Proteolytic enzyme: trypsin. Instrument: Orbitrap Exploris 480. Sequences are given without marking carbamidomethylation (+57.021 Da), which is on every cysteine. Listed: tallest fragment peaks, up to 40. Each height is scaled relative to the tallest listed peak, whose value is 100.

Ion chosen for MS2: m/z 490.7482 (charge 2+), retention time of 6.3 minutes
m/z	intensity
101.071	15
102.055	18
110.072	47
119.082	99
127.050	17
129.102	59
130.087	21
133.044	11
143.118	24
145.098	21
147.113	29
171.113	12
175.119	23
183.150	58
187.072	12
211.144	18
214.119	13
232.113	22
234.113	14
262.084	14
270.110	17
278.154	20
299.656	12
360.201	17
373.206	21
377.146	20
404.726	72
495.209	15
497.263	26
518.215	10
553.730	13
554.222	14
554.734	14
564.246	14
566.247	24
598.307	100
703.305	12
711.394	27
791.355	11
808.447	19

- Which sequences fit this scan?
  GDPITHQGR
Probability: 0.99
Could also be: none

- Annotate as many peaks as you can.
  Imm-Q = 101.07; Imm-H = 110.07; y1 = 175.12; b3 = 270.11; y5 2+ = 299.66; y3 = 360.20; y7 2+ = 404.73; y4 = 497.26; y5 = 598.31; y6 = 711.39; y7 = 808.45